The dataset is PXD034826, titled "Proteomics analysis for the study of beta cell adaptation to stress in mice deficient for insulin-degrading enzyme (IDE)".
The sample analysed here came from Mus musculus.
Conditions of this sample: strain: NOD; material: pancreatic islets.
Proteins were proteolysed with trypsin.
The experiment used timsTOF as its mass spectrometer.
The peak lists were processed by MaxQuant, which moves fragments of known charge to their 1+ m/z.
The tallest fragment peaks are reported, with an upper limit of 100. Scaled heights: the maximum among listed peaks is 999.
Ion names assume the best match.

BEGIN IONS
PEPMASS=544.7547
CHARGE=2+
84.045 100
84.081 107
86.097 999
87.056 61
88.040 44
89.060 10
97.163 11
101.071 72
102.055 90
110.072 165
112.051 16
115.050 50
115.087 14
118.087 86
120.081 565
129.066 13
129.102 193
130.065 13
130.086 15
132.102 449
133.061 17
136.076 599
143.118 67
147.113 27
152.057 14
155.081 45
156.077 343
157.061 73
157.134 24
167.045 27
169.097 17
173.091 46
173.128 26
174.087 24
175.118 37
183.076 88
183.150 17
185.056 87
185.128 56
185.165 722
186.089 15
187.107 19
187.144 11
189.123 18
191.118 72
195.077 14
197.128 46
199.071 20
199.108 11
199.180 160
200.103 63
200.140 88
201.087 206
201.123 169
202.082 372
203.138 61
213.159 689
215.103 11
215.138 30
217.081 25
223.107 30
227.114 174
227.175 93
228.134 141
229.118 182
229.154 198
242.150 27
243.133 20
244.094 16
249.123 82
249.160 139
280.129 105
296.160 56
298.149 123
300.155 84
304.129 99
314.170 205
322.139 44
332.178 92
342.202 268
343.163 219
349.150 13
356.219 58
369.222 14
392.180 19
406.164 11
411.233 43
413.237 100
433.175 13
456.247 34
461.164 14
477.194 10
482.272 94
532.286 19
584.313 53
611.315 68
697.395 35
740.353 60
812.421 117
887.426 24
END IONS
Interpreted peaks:
y(1) +H	156.077
y(2) +A	227.114
y(3) +A	298.149
y(4) +L	411.233
y(5) +A	482.272
y(6) +E	611.315
y(7) +E	740.353
y(8) +F	887.426
b(2) +SN	202.082
b(3) +F	349.150
b(2)-NH3	185.056
b(4)-NH3	461.164
a(2)	174.087
EAL-H2O internal	296.160
EAL internal	314.170
FEE internal	406.164
immonium E-H2O	84.045
immonium L/I	86.097
immonium N	87.056
immonium E	102.055
immonium H	110.072
immonium F	120.081
Likeliest peptide: SNFEEALAAH - confident
Elemental formula: C47H69N13O17
Error: +1.3 ppm
Intensity explained: 34%
Bonds covered: 8 of 9
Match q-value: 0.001
Protein: Protein disulfide-isomerase (P4hb, P09103)
Protein's organism: Mus musculus
Neutral mass: 1087.495 Da